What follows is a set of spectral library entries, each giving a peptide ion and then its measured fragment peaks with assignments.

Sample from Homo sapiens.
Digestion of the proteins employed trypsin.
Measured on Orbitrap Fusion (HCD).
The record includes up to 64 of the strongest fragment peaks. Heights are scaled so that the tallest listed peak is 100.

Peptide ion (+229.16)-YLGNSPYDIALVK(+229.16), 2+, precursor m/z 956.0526
121.028 6
138.055 35
167.034 8
168.066 18
173.456 12
186.076 13
197.044 7
204.087 21
230.170 32 whole tag
274.092 25
292.102 7
343.254 9
366.138 6
376.275 23 y1
393.234 12 b1
456.338 4
475.344 12 y2
506.318 8 b2
571.366 16
576.392 4
588.430 7 y3
659.466 10 y4
677.382 7 b4
698.330 4
730.965 9
731.468 10
764.414 12 b5
772.550 10 y5
781.490 17
799.477 100
810.492 7
870.378 12
881.813 5
882.146 11
882.481 10
887.526 16
888.032 20
889.464 5
898.525 7
947.046 4 precursor-H2O^2
947.543 9 precursor-NH3^2
949.507 6
949.839 13
950.173 12
950.504 6
1003.525 5
1003.865 7
1004.192 9
1004.526 6
1006.613 14
1011.189 6
1071.884 4
1073.455 10
1082.460 4
1139.557 17 b8
1147.694 12 y8
1235.508 6
1252.640 6 b9
1323.681 9 b10
1405.786 6 y11
1436.760 5 b11
1535.832 4 b12
1753.971 7
1756.985 8
Probability: 99%

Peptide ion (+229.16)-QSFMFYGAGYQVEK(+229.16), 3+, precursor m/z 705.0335
101.071 6 immonium Q
120.081 26 immonium F
136.076 100 immonium Y
173.457 13
181.097 5
183.113 4
193.097 17 int YG-CO
221.092 14 int YG
230.170 21 whole tag
292.129 13 int YQ
321.156 7
349.151 9 int GYQ
357.721 12 y4-H2O^2
358.228 9 b1
368.160 4 int FYG
376.276 49 y1
435.723 5
445.261 7 b2
473.329 5
474.283 10
474.785 11
485.272 5
487.308 9 y2-H2O
505.319 98 y2
517.254 8
523.344 12
545.765 16
564.334 4 a3
592.330 24 b3
604.387 85 y3
622.413 7
639.361 10
639.863 10
695.376 4 a4
695.902 4
696.407 7
714.437 7 y4-H2O
715.420 24 y4-NH3
723.370 71 b4
732.446 45 y4
753.427 6
842.444 11 a5
850.508 8
856.513 4
860.963 8
861.465 17
870.439 91 b5
887.796 6
888.468 6
895.511 10 y5
925.483 4
925.986 8
926.487 11
935.506 4 y6-NH3
952.531 20 y6
1005.507 6 a6
1033.503 24 b6
1080.592 8 y8
1090.523 28 b7
1133.565 5 a8
1161.559 18 b8
1218.583 43 b9
1353.648 4 a10
1381.644 6 b10
Probability: 99%

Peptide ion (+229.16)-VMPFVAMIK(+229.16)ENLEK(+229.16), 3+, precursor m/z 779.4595
120.080 16 immonium F
173.451 8
173.460 100
214.118 9
230.170 48 whole tag
248.180 16
301.243 10 a1
329.238 30 b1
361.187 26
376.275 31 y1
404.772 9
404.803 9
404.834 9
404.862 8
429.236 7
432.281 8 a2
460.278 28 b2
473.329 10
474.271 8
489.359 8
505.318 16 y2
549.322 11
626.709 8
644.361 8
645.448 11
677.900 8
705.417 12
723.361 18
726.063 8
729.411 8
732.446 14 y4
738.448 7 b9^2
739.455 14
746.758 9
803.469 8 b5
857.529 31
861.483 13 y5
874.499 8 b6
925.478 9
939.056 37 y12^2
972.550 8 b13-NH3^2
988.529 8
990.550 10
998.614 9
999.609 15
1004.568 17 y13^2
1005.078 25 y13^2 13C
1014.608 9
1025.592 8
1054.106 9
1082.136 8
1083.502 14
1089.623 13
1090.125 46
1091.631 74
1111.696 9
1218.737 12 y6
1241.780 7
1332.836 8
1404.670 8
1690.995 8
1722.963 7
1928.462 10
1993.085 8
Probability: 99%

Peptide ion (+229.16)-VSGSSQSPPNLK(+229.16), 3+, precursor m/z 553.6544
101.071 6 immonium Q
110.071 12
136.075 7
157.097 4
173.150 4
173.458 51
175.119 9
198.087 4
212.103 6 int PN
230.170 39 whole tag
248.181 19
285.682 5
297.681 6
306.171 5
309.155 4 int PPN
329.238 6 b1
331.218 7
342.220 5 y4-NH3^2
350.731 22 y4^2
376.275 45 y1
399.257 100 y5^2
419.740 6
422.723 5
433.298 14
454.742 23
461.773 6
473.291 6 b3
477.323 5
489.359 17 y2
497.791 5
532.333 4
532.812 5
539.344 14
539.655 21
542.311 6 b4-H2O
548.317 45
560.323 18 b4
570.355 8
589.308 5
594.856 5
603.402 21 y3
619.362 5 a5
629.347 12 b5-H2O
647.359 14 b5
652.904 6
664.384 7
700.456 61 y4
702.894 5
730.424 7
743.415 6
743.911 7
744.414 11
747.421 10 a6
751.422 5
751.920 13
752.417 14
752.924 18
757.407 8 b6-H2O
775.415 38 b6
797.510 23 y5
800.440 14
834.455 20 a7
844.436 21 b7-H2O
862.447 46 b7
Probability: 99%

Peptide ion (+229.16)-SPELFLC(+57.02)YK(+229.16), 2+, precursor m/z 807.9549
110.071 12
120.080 14 immonium F
136.075 12 immonium Y
173.455 65
173.465 19
175.119 22
176.159 9
199.108 9
227.102 10
230.170 100 whole tag
248.181 37
273.212 7
288.203 9
289.207 13 a1
301.207 9
317.202 39 b1
343.253 19
372.189 10
376.275 62 y1
407.707 22
442.322 15
443.227 7
472.288 15
473.329 7
506.249 8
529.319 25
539.340 10 y2
543.299 13 b3
547.340 9
555.407 12
596.813 13
631.321 19
643.435 16
646.320 17
656.386 16 b4
681.349 16
688.364 12
690.340 11
691.342 11
699.367 23 y3
712.854 10
736.379 8
785.956 13
798.942 13 precursor-H2O^2
799.454 8
802.442 9
802.728 7
803.455 14 b5
812.453 22 y4
830.444 22
916.536 11 b6
929.513 19
959.521 22 y5
1011.490 12
1191.108 22
1191.606 62
1298.701 38 y8
1385.731 12
1451.693 9
1452.695 19
1453.700 20
1456.771 21
1457.772 54
1460.767 19
Probability: 99%

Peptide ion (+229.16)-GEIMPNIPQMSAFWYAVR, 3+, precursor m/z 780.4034
104.053 3 immonium M
115.087 8
150.628 3
150.740 2
167.081 3
173.454 7
173.463 6
175.119 9 y1
184.108 5 int PN-CO
198.124 8 int PQ-CO
212.103 25 int PN
226.119 33 int PQ
230.170 5 whole tag
257.160 2 y2-NH3
274.188 3 y2
280.166 7
297.192 4
325.186 3 int PNI
345.224 5 y3
357.159 6 int PQM
376.275 4
388.239 2 a2
416.234 13 b2
426.180 3
444.189 4 int PQMS
492.773 3
497.219 3 int FWY
501.324 5 a3
508.288 9 y4
523.343 2
529.318 35 b3
620.799 3 y10-H2O^2
632.362 8 a4
644.363 3
659.356 3
660.359 100 b4
662.298 2 int PQMSAF
669.817 4 y11-NH3^2
678.332 6 y11^2
678.834 6 y11^2 13C
694.367 11 y5
757.414 4 b5
767.392 2
841.437 18 y6
843.458 16 a6
870.450 4
871.455 99 b6
912.474 15 y7
940.542 2
956.545 20 a7
967.515 2 b7-NH3
984.539 41 b7
999.505 34 y8
1055.534 2
1091.561 3
1092.058 6
1130.546 45 y9
1241.576 8 y10-NH3
1258.604 17 y10
1337.648 3 y11-H2O
1338.645 4 y11-H2O 13C
1339.630 2
1355.656 89 y11
1929.844 2
Probability: 99%